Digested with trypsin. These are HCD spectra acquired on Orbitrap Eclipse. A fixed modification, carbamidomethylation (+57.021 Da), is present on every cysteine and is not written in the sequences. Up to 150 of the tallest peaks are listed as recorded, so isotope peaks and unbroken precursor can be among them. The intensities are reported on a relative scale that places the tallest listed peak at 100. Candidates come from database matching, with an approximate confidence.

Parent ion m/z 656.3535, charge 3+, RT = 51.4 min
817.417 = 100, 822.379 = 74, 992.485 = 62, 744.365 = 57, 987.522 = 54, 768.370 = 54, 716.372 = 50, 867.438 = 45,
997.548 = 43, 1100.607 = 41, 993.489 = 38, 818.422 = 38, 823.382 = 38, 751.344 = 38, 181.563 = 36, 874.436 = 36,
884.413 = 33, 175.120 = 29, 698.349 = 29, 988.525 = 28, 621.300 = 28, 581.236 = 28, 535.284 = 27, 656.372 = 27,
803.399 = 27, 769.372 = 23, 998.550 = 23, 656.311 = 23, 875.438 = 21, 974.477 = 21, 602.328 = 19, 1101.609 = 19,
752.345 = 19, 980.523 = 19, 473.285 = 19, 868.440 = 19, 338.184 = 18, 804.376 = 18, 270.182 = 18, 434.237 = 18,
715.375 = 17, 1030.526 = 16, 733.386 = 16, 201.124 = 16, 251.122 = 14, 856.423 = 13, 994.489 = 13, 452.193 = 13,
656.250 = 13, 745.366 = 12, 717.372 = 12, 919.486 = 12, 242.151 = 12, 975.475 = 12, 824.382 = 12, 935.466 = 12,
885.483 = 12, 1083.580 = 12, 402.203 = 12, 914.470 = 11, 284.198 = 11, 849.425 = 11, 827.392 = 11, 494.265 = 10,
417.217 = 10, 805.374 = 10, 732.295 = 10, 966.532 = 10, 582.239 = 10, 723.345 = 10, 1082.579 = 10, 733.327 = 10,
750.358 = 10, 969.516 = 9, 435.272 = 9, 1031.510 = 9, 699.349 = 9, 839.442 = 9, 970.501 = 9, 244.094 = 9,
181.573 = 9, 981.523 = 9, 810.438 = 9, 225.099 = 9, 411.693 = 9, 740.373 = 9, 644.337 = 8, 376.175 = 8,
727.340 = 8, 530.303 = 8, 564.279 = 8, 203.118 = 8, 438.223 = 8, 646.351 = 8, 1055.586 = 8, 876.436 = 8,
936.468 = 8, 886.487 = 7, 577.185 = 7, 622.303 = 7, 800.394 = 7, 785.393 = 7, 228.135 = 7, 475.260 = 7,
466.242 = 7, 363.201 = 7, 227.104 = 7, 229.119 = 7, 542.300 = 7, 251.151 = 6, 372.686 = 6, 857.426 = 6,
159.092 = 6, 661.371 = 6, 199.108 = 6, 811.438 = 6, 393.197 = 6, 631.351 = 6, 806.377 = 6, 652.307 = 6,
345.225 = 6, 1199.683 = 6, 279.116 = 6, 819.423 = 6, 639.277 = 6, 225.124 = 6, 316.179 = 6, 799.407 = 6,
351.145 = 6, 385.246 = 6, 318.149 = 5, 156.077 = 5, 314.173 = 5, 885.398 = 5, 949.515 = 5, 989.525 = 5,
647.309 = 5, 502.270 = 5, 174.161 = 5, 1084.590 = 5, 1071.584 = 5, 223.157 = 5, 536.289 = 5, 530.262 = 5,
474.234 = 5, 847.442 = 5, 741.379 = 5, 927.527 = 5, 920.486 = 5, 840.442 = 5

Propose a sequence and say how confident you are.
{"HSLPEGFVLK(ac)TNEQK(ac)R": 0.90}

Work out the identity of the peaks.
175.12	y(1)
225.10	b(2)
338.18	b(3)
345.23	y(2)
385.25	int LK(ac)T
473.29	y(3)
494.27	y(7)^2
530.26	int PEGFV
542.30	y(8)-NH3^2
564.28	b(5)
602.33	y(4)
621.30	b(6)
622.30	b(6) 13C
716.37	y(5)
717.37	y(5) 13C
740.37	a(7)
741.38	a(7) 13C
750.36	b(7)-H2O
768.37	b(7)
769.37	b(7) 13C
799.41	y(6)-H2O
800.39	y(6)-NH3
803.40	b(14)-NH3^2
817.42	y(6)
818.42	y(6) 13C
819.42	y(6) 13C2
839.44	a(8)
840.44	a(8) 13C
849.43	b(8)-H2O
867.44	b(8)
868.44	b(8) 13C
969.52	y(7)-H2O
970.50	y(7)-NH3
980.52	b(9)
981.52	b(9) 13C
987.52	y(7)
988.53	y(7) 13C
989.53	y(7) 13C2
1083.58	y(8)-NH3
1084.59	y(8)-NH3 13C
1100.61	y(8)
1101.61	y(8) 13C
1199.68	y(9)